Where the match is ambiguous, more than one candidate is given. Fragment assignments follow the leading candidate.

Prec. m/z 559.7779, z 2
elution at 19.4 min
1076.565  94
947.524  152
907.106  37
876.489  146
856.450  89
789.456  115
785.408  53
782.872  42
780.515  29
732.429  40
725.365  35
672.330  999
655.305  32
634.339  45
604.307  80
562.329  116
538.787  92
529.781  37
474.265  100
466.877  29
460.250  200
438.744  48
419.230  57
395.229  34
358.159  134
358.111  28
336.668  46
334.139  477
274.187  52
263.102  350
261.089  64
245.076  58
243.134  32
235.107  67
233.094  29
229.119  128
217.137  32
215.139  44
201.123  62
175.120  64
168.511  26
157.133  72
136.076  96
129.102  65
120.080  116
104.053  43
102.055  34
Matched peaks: 102.055 is imm. E; 120.080 is imm. F; 175.120 is y1; 235.107 is a2; 263.102 is b2; 274.187 is y2; 334.139 is b3; 336.668 is y6(2+); 460.250 is y4; 655.305 is y6-17; 672.330 is y6; 785.408 is y7; 856.450 is y8
Top hit: FDAIPDGEVR, probability 99%
Calculated mass: 1117.5404 Da
Precursor error: +0.8 ppm
Intensity explained: 54%
Backbone bonds with an ion: 6 of 9
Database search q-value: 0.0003
Organism: Eubacterium maltosivorans
Likely interfering peptide: LDELMEASGGIGTTKR, charge 3, m/z 559.95; its peaks: 229.119 is b2; 358.159 is b3; 562.329 is y5; 732.429 is y7; 789.456 is y8; 876.489 is y9; 947.524 is y10; 1076.565 is y11

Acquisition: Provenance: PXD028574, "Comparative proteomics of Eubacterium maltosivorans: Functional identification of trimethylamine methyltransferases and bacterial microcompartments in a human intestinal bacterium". Derived from Eubacterium maltosivorans. Experimental condition: material: cells; medium: basal medium with 2.5 g/L peptone and 2.5 g/L yeast extract; treatment: carnitine; dose: 20 mM; time: late exponential phase. Cleaved with trypsin. Acquisition details: instrument Orbitrap Exploris 480, fragmentation HCD.